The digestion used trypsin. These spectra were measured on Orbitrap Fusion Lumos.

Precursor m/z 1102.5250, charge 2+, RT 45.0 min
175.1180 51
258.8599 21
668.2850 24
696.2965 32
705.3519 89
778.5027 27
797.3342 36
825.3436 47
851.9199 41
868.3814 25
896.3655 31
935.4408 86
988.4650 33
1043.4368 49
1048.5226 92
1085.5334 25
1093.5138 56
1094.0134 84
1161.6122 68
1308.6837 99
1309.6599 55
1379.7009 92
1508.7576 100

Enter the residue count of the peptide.
Peptide length = 20 residues.

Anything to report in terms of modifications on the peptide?
No modification to report.

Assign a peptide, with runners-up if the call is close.
VEGTDGHEAFLLTEGSEEKR, probability 99%

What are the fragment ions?
1508.7576 y13, 1308.6837 y11, 1048.5226 y9, 1379.7009 y12, 705.3519 y6, 935.4408 y8, 1094.0134 p-17^2, 1161.6122 y10, 1093.5138 p-18^2, 175.1180 y1, 1043.4368 b10, 825.3436 b8, 851.9199 y15^2, 797.3342 a8, 988.4650 y18^2, 696.2965 b7, 896.3655 b9, 868.3814 a9

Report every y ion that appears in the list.
y1, y6, y8, y9, y10, y11, y12, y13, y15 and y18.